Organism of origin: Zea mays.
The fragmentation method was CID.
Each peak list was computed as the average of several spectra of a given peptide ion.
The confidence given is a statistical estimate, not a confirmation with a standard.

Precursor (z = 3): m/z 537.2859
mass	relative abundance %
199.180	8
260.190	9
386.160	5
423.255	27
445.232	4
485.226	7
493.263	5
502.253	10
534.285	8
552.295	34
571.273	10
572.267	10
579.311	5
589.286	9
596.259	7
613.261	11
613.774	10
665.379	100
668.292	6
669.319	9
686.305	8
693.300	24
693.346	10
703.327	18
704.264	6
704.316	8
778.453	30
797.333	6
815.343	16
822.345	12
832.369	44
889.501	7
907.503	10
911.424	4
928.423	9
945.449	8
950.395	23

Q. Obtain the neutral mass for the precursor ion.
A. (m/z − 1.00728) × 3 = 1608.836 Da.

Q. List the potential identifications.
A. KTSQGSNELLEYLK
Posterior probability: 0.99

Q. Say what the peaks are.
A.
y2 260.190
y3 423.255
b4 445.232
b5-NH3 485.226
b5 502.253
y4-H2O 534.285
y4 552.295
b6-H2O 571.273
b6 589.286
y5 665.379
b7-NH3 686.305
b7 703.327
y6 778.453
b8-NH3 815.343
b8 832.369
y7-H2O 889.501
y7 907.503
b9-NH3 928.423
b9 945.449